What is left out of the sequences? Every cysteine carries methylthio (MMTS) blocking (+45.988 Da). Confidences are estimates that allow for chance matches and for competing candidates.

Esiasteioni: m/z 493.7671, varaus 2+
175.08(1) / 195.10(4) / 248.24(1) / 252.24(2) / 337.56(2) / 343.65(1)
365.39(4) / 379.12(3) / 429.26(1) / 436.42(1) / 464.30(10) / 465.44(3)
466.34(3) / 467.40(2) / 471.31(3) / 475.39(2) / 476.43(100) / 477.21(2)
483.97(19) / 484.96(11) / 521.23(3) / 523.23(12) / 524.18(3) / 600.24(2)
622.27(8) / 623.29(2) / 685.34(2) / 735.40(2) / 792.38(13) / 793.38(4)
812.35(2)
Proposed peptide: GHGLVGPGHR
P(correct): 99%
Monoisotopic mass: 985.5206 Da
Error: -1.0 ppm
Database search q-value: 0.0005
Protein: Uncharacterized protein (BEMITA_LOCUS13450, A0A9P0APT0)
Neutral mass: 985.520 Da
Order not shown by the fragments: G1-H2, P7-H9
Annotated peaks: y1 (175.08) | y5 (523.23) | y6 (622.27) | y7 (735.40) | y8 (792.38) | b2 (195.10) | b4 (365.39) | b5 (464.30) | b6 (521.23) | y5 isotope (524.18) | y6 isotope (623.29) | y8 isotope (793.38)

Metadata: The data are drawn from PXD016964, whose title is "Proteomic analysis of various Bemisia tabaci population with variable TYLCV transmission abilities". The sample was prepared from Bemisia tabaci. Recorded for this sample: material: whole adult insects; medium: cotton seedlings. The digestion used trypsin. Tandem mass spectra were obtained on LTQ Orbitrap Velos. Fragment masses are of low resolution, good to about 0.5 m/z.